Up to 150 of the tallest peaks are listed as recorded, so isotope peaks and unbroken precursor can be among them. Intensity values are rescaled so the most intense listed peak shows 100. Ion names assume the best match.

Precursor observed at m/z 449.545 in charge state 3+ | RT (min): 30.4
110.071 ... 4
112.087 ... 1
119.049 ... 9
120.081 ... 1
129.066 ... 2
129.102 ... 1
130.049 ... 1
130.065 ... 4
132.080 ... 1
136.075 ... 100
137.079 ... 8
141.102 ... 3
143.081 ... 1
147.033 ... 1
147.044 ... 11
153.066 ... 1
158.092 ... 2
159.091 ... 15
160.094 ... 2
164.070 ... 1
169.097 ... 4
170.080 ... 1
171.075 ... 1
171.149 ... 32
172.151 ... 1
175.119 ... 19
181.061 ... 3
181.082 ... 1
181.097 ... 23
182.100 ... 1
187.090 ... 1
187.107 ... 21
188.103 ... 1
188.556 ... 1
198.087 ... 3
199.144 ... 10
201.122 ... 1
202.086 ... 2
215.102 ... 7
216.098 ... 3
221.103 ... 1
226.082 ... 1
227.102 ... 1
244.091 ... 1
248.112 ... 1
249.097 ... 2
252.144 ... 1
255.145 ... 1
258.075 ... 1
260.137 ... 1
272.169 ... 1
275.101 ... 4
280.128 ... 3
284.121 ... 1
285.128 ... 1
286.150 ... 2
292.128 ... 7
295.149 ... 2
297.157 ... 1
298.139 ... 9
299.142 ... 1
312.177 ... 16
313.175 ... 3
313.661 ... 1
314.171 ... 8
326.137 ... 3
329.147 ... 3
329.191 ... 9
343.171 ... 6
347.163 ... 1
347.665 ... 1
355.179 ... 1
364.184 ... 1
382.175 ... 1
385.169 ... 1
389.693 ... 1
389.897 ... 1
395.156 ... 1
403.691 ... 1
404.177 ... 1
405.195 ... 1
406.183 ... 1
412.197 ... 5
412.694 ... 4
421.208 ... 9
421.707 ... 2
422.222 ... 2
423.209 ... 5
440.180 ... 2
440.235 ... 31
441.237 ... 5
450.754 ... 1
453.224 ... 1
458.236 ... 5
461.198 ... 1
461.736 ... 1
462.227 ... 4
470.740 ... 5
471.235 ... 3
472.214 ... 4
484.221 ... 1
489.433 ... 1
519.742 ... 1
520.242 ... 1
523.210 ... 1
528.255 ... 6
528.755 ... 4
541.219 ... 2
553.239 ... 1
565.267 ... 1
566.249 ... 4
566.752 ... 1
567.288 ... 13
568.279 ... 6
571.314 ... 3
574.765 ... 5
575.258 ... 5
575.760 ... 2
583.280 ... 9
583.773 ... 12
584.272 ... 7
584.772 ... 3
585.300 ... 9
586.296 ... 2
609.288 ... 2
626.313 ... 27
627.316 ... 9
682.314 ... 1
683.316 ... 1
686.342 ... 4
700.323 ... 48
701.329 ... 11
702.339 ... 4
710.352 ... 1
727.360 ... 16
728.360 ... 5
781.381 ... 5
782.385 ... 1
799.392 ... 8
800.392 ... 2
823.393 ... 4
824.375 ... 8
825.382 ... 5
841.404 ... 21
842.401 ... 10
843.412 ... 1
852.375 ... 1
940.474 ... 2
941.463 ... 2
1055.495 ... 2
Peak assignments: y1 = 175.119, y2 = 312.177, y3 = 440.235, y4 = 626.313, y4^2 = 313.661, y5 = 727.360, y5^2 = 364.184, y6 = 841.404, y6^2 = 421.208, y7 = 940.474, y7^2 = 470.740, y8 = 1055.495, y8^2 = 528.255, b2 = 292.128, y1-NH3 = 158.092, y2-NH3 = 295.149, y3-H2O = 422.222, y3-NH3 = 423.209, y4-NH3 = 609.288, y5-H2O^2 = 355.179, y6-H2O = 823.393, y6-NH3 = 824.375, y6-H2O^2 = 412.197, y6-NH3^2 = 412.694, y7-H2O^2 = 461.736, y7-NH3^2 = 462.227, y8-NH3^2 = 519.742, y9-H2O^2 = 583.280, y9-NH3^2 = 583.773, b2-NH3 = 275.101, int. N[Deamidated]V-CO = 187.107, int. NT-CO = 188.103, int. NT-H2O = 198.087, int. N[Deamidated]V = 215.102, int. NT = 216.098, int. QN[Deamidated] = 244.091, int. N[Deamidated]VN = 329.147, H immonium = 110.071, R-NH3 immonium = 112.087, Y immonium = 136.075, W immonium = 159.091, Y immonium isotope = 137.079, W immonium isotope = 160.094, y6^2 isotope = 421.707, y3 isotope = 441.237, y8-NH3^2 isotope = 520.242, y8^2 isotope = 528.755, y9-NH3^2 isotope = 584.272, y9-NH3^2 2nd isotope = 584.772, y4 isotope = 627.316, y5 isotope = 728.360, y6-NH3 isotope = 825.382, y6 isotope = 842.401, y6 2nd isotope = 843.412
Candidate peptides:
1. YQN[Deamidated]VNTWQHR (almost certain)
Mods: deamidation on N3; Intensity explained: 57%; From protein: Protein O-mannose kinase (POMK, Q9H5K3); Taxon: Homo sapiens

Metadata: The sample under study is from Homo sapiens. The protease here was trypsin. MS2 fragmentation method: HCD.